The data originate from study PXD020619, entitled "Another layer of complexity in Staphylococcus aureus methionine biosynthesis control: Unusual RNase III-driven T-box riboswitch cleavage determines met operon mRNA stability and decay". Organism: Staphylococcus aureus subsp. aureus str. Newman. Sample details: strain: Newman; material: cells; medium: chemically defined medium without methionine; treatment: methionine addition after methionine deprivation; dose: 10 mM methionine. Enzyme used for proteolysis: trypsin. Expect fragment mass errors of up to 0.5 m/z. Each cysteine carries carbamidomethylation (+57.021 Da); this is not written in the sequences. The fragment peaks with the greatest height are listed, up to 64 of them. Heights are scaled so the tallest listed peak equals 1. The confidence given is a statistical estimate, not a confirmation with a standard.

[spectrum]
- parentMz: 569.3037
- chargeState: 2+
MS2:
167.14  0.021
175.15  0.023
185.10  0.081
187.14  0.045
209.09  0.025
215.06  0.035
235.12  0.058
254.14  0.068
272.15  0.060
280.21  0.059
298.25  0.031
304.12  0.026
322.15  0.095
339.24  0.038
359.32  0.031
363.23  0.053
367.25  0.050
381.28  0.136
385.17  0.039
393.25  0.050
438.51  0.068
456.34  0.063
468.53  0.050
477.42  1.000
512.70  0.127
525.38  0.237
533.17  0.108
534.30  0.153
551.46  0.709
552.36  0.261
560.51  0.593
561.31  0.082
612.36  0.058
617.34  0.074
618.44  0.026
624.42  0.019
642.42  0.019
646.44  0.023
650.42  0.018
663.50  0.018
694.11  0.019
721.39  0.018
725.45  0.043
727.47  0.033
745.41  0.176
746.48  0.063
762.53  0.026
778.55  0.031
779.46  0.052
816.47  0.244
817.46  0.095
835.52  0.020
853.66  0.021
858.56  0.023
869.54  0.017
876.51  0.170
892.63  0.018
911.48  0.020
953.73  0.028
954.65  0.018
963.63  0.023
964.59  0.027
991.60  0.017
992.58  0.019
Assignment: LAHAQEEAIR
Match confidence: near certain
Alternative assignments: n/a
Modifications: none
Molecular formula: C48H80N16O16
Intensity explained: 50%
Cleavages seen: 8 of 9
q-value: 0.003
Termini: one end was not made by the enzyme
Residues the ladder does not order: A8-I9
Assigned peaks:
477.42,y8++
560.51,p-H2O++
816.47,y7
745.41,y6
381.28,b7-H2O++
512.70,y9++
322.15,b3
817.46,y7 13C
185.10,b2
617.34,y5
746.48,y6 13C
779.46,b7
393.25,b4
727.47,y6-H2O
359.32,y3
304.12,b3-H2O
618.44,y5 13C
175.15,y1
963.63,b9
167.14,b2-H2O
650.42,b6